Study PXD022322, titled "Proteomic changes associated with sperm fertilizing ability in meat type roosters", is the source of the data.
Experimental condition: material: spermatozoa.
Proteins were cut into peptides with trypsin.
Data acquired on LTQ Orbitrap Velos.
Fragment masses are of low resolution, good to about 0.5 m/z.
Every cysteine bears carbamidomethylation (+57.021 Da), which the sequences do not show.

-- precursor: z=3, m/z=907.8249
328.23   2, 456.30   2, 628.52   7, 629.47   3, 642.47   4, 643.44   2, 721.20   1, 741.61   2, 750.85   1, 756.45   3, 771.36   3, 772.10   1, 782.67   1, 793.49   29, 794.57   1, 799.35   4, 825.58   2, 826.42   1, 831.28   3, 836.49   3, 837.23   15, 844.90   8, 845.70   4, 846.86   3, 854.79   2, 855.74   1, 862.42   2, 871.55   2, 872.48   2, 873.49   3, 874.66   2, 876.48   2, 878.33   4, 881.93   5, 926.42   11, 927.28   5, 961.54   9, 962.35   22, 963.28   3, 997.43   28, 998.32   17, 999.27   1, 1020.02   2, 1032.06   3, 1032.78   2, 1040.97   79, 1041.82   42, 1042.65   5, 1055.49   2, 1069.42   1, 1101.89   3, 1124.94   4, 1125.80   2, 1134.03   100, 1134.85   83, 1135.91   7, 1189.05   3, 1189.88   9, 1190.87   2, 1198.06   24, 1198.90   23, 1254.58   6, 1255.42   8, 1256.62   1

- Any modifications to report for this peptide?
  Negative.

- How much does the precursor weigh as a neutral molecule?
  It comes to 2720.453 Da, via (m/z − 1.00728) × 3.

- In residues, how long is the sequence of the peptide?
  24 residues in total.

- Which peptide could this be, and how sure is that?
  DVLQWSAAYFTALSKGELLPVKER, probability 99%

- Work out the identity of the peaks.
  628.52 (y5), 629.47 (y5 M+1), 642.47 (b5), 643.44 (b5 M+1), 771.36 (y14++), 844.90 (y15++), 854.79 (y7), 855.74 (y7 M+1), 926.42 (y16++), 961.54 (y17++), 997.43 (y18++), 1040.97 (y19++), 1134.03 (y20++), 1198.06 (y21++)

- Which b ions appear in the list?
  b5.

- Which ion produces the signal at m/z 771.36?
  m/z 771.36 = y14++; the last 14 residues (TALSKGELLPVKER), charge 2+.

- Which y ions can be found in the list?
  y5, y7, y14, y15, y16, y17, y18, y19, y20 and y21.

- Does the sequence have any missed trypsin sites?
  The chain stayed uncut after K15 and K22, which makes 2.